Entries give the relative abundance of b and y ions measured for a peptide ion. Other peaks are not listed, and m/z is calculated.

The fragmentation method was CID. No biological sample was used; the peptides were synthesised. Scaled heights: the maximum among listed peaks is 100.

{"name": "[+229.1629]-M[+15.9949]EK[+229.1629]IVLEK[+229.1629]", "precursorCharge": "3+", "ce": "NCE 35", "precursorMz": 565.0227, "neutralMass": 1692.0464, "mz_array": [376.276, 488.799, 506.248, 538.333, 594.410, 618.402, 659.396], "intensity_array": [50.00, 50.00, 100.00, 100.00, 50.00, 100.00, 50.00], "assignment": ["y1", "b4^2", "b2", "b5^2", "y6^2", "y3", "b7^2"]}

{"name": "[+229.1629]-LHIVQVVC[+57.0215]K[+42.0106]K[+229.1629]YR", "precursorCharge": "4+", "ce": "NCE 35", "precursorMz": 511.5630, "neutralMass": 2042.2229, "mz_array": [240.660, 297.202, 343.254, 346.736, 348.224, 375.553, 410.766, 433.276, 450.271, 451.262, 460.300, 480.313, 484.285, 562.826, 593.397, 612.360, 623.711, 676.390, 692.466, 725.924, 782.466], "intensity_array": [2.00, 13.00, 2.00, 12.00, 2.00, 4.00, 12.00, 2.00, 1.00, 1.00, 4.00, 34.01, 5.00, 20.00, 15.00, 35.01, 1.00, 100.00, 5.00, 30.00, 2.00], "assignment": ["b2^2", "b3^2", "b1", "b4^2", "y3^2", "y6^3", "b5^2", "y4^2", "b9^3", "y8^3", "b6^2", "b2", "y9^3", "y6^2", "b3", "y7^2", "b11^3", "y8^2", "b4", "y9^2", "y10^2"]}

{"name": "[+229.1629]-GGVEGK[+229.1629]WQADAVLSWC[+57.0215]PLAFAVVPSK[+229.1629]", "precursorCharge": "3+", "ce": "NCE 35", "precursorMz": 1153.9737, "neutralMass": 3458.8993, "mz_array": [376.276, 443.282, 463.308, 560.361, 572.324, 586.845, 629.346, 659.429, 686.393, 709.407, 743.906, 758.497, 779.425, 802.447, 828.959, 829.534, 885.501, 929.017, 952.039, 976.603, 986.604, 1022.057, 1045.071, 1047.640, 1080.590, 1102.072, 1144.619, 1160.724, 1172.683, 1207.141, 1237.659, 1242.659, 1257.777, 1300.741, 1316.193, 1351.712, 1371.779, 1401.246, 1416.288, 1417.807, 1444.798, 1450.780, 1486.805, 1499.307, 1509.320, 1542.823, 1557.843, 1558.854, 1587.365, 1603.887, 1656.911, 1690.919, 1769.995, 1804.003, 1857.027, 1974.108], "intensity_array": [6.00, 2.00, 3.00, 83.01, 4.00, 1.00, 2.00, 34.01, 3.00, 3.00, 43.99, 18.99, 14.00, 1.00, 26.00, 37.99, 45.00, 30.00, 1.00, 31.01, 4.00, 15.00, 4.00, 16.00, 2.00, 66.02, 2.00, 2.00, 1.00, 35.01, 1.00, 71.00, 62.01, 3.00, 36.01, 70.02, 2.00, 100.00, 1.00, 28.00, 8.00, 74.02, 12.00, 1.00, 2.00, 3.00, 4.00, 2.00, 1.00, 10.00, 9.00, 14.00, 9.00, 6.00, 3.00, 7.00], "assignment": ["y1", "b3", "y2", "y3", "b4", "b7^2", "b5", "y4", "b9^2", "y11^2", "b10^2", "y5", "b11^2", "y12^2", "b12^2", "y6", "b13^2", "b14^2", "y15^2", "y7", "b6", "b15^2", "y17^2", "y8", "y18^2", "b16^2", "y19^2", "y9", "b7", "b18^2", "y20^2", "b19^2", "y10", "b8", "b20^2", "b21^2", "b9", "b22^2", "y21^2", "y11", "y22^2", "b23^2", "b10", "b24^2", "y23^2", "b25^2", "b11", "y24^2", "y25^2", "y12", "b12", "y13", "b13", "y14", "b14", "y16"]}

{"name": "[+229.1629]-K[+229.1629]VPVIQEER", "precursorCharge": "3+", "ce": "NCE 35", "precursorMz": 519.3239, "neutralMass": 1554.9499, "mz_array": [175.119, 294.218, 304.162, 343.752, 435.738, 441.812, 485.272, 498.355, 561.263, 562.384, 587.428, 626.905, 674.347, 686.497, 691.426, 773.415, 870.468, 882.618, 969.536, 995.702], "intensity_array": [12.85, 28.56, 77.15, 58.59, 1.43, 22.85, 1.43, 15.71, 2.86, 32.86, 4.28, 100.00, 8.57, 5.71, 51.42, 1.43, 22.85, 2.86, 2.86, 1.43], "assignment": ["y1", "b1^2", "y2", "b2^2", "y7^2", "b4^2", "y8^2", "b5^2", "y4", "b6^2", "b1", "b7^2", "y5", "b2", "b8^2", "y6", "y7", "b4", "y8", "b5"]}

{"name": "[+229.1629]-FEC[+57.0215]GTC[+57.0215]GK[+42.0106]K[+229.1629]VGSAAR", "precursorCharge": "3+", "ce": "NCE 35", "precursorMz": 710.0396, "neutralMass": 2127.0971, "mz_array": [231.127, 246.156, 280.661, 317.193, 377.239, 404.225, 459.290, 461.247, 506.281, 544.343, 560.315, 572.854, 606.273, 652.869, 666.312, 703.393, 723.333, 731.904, 784.902, 811.919, 824.381, 834.436, 862.947, 876.440, 906.463, 917.573, 941.981, 977.500, 984.412, 1041.433, 1087.678, 1144.700, 1211.539, 1304.731, 1462.800], "intensity_array": [4.00, 3.00, 1.00, 4.00, 20.00, 4.00, 9.00, 18.01, 26.00, 16.00, 33.01, 18.01, 5.00, 24.00, 31.01, 31.01, 14.00, 15.00, 49.00, 47.00, 11.00, 49.00, 32.01, 48.00, 31.01, 12.00, 41.99, 100.00, 10.00, 4.00, 3.00, 5.00, 5.00, 3.00, 1.00], "assignment": ["y5^2", "y2", "y6^2", "y3", "b1", "y4", "y7^2", "y5", "b2", "y8^2", "y6", "y9^2", "b8^2", "y10^2", "b3", "y11^2", "b4", "y12^2", "b9^2", "y13^2", "b5", "b10^2", "b11^2", "y14^2", "b12^2", "y7", "b13^2", "b14^2", "b6", "b7", "y8", "y9", "b8", "y10", "y12"]}

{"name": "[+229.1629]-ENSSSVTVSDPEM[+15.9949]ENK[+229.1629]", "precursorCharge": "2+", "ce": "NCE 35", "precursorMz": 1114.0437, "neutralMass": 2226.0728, "mz_array": [473.256, 490.319, 560.288, 619.361, 647.320, 734.352, 766.397, 833.420, 834.403, 934.468, 934.941, 992.492, 1033.536, 1120.568, 1194.551, 1235.595, 1293.619, 1394.667, 1461.691, 1493.735, 1580.768, 1737.769], "intensity_array": [2.00, 4.00, 2.00, 2.00, 2.00, 4.00, 3.00, 12.00, 2.00, 8.00, 1.00, 75.00, 14.00, 2.00, 13.00, 100.00, 3.00, 8.00, 4.00, 2.00, 1.00, 2.00], "assignment": ["b2", "y2", "b3", "y3", "b4", "b5", "y4", "b6", "y13^2", "b7", "y15^2", "y6", "b8", "b9", "y8", "b10", "y9", "y10", "b12", "y11", "y12", "b14"]}

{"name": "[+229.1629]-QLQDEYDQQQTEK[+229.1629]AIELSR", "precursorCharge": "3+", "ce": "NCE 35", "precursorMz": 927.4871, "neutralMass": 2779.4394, "mz_array": [358.229, 375.235, 471.313, 504.278, 523.332, 587.853, 599.371, 617.362, 638.377, 688.399, 702.406, 714.398, 766.436, 830.465, 843.441, 887.978, 969.510, 1006.504, 1034.031, 1045.657, 1047.031, 1082.550, 1091.545, 1121.531, 1139.092, 1155.574, 1174.699, 1203.613, 1212.116, 1249.590, 1260.155, 1275.747, 1303.671, 1377.648, 1403.806, 1505.707, 1531.864, 1659.923, 1735.797], "intensity_array": [12.00, 8.00, 8.00, 6.00, 13.00, 2.00, 10.00, 6.00, 5.00, 8.00, 5.00, 43.99, 5.00, 100.00, 20.00, 6.00, 13.00, 11.00, 60.99, 7.00, 13.00, 23.00, 14.00, 70.02, 12.00, 8.00, 4.00, 23.00, 34.01, 7.00, 5.00, 13.00, 21.00, 5.00, 3.00, 4.00, 1.00, 2.00, 4.00], "assignment": ["b1", "y3", "b2", "y4", "y7^2", "y8^2", "b3", "y5", "y9^2", "y6", "y10^2", "b4", "y11^2", "y12^2", "b5", "y13^2", "y14^2", "b6", "y15^2", "y7", "b13^2", "b14^2", "y16^2", "b7", "b15^2", "y17^2", "y8", "b16^2", "y18^2", "b8", "b17^2", "y9", "b18^2", "b9", "y10", "b10", "y11", "y12", "b12"]}

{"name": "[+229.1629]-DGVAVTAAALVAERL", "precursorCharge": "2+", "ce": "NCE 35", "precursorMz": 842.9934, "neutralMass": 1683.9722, "mz_array": [288.203, 345.197, 386.240, 402.219, 417.246, 488.283, 501.287, 557.335, 572.324, 587.351, 642.388, 670.898, 671.393, 700.435, 771.472, 772.440, 777.446, 913.547, 914.514, 985.552, 1014.594, 1098.636, 1113.663, 1184.700, 1197.704, 1268.741, 1283.768, 1340.790], "intensity_array": [2.00, 16.00, 2.00, 12.00, 2.00, 4.00, 36.01, 2.00, 28.00, 6.00, 6.00, 14.00, 32.01, 24.00, 20.00, 16.00, 100.00, 12.00, 12.00, 16.00, 30.00, 8.00, 18.01, 26.00, 6.00, 2.00, 4.00, 20.00], "assignment": ["y2", "b1", "y7^2", "b2", "y3", "y4", "b3", "y11^2", "b4", "y5", "y13^2", "y14^2", "b5", "y6", "y7", "b6", "b14^2", "y9", "b8", "b9", "y10", "b10", "y11", "y12", "b11", "b12", "y13", "y14"]}

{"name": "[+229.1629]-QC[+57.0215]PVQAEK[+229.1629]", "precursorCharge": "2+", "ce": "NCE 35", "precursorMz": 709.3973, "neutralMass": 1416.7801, "mz_array": [358.229, 376.276, 402.245, 505.318, 518.259, 530.787, 576.355, 704.414, 714.381, 842.439, 900.535, 913.476, 1042.519, 1060.566], "intensity_array": [32.50, 62.50, 11.25, 25.00, 47.51, 10.00, 17.50, 1.25, 2.50, 11.25, 100.00, 10.00, 20.00, 16.25], "assignment": ["b1", "y1", "y5^2", "y2", "b2", "y7^2", "y3", "y4", "b4", "b5", "y6", "b6", "b7", "y7"]}

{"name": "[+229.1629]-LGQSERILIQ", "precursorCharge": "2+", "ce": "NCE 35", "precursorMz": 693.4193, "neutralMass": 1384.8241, "mz_array": [260.160, 343.254, 400.276, 429.756, 450.759, 486.329, 493.785, 507.301, 528.334, 563.843, 615.366, 620.385, 642.430, 744.409, 771.472, 858.504, 900.510, 986.563, 1013.594, 1043.584, 1126.678, 1239.762], "intensity_array": [3.00, 13.00, 5.00, 1.00, 20.00, 2.00, 4.00, 10.00, 10.00, 54.98, 6.00, 100.00, 24.00, 18.01, 4.00, 9.00, 3.00, 3.00, 2.00, 24.00, 8.00, 11.00], "assignment": ["y2", "b1", "b2", "y7^2", "b6^2", "y4", "y8^2", "b7^2", "b3", "b8^2", "b4", "b9^2", "y5", "b5", "y6", "y7", "b6", "y8", "b7", "y9", "b8", "b9"]}

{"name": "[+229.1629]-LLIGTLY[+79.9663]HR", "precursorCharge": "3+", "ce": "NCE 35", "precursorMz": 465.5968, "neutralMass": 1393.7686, "mz_array": [156.593, 175.119, 278.107, 312.178, 334.649, 343.254, 385.173, 413.684, 456.338, 526.768, 555.208, 569.422, 610.836, 626.444, 668.292, 727.492, 769.339, 826.361, 840.576], "intensity_array": [2.00, 12.00, 16.00, 30.00, 47.00, 9.00, 45.00, 64.99, 89.99, 2.00, 100.00, 64.99, 21.00, 46.00, 40.99, 41.99, 8.00, 18.99, 8.00], "assignment": ["y2^2", "y1", "y3^2", "y2", "y4^2", "b1", "y5^2", "y6^2", "b2", "y8^2", "y3", "b3", "b8^2", "b4", "y4", "b5", "y5", "y6", "b6"]}

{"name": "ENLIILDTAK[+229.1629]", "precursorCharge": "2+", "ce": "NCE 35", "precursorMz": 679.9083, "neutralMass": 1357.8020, "mz_array": [244.093, 357.177, 376.276, 445.281, 447.313, 470.261, 501.823, 548.361, 558.365, 583.345, 615.387, 663.387, 696.429, 776.472, 811.456, 889.556, 912.504, 983.541, 1002.640, 1115.724], "intensity_array": [5.00, 24.00, 75.00, 4.00, 50.00, 34.01, 3.00, 39.99, 4.00, 37.01, 2.00, 81.98, 18.01, 100.00, 16.00, 83.01, 22.00, 26.00, 14.00, 2.00], "assignment": ["b2", "b3", "y1", "y6^2", "y2", "b4", "y7^2", "y3", "y8^2", "b5", "y9^2", "y4", "b6", "y5", "b7", "y6", "b8", "b9", "y7", "y8"]}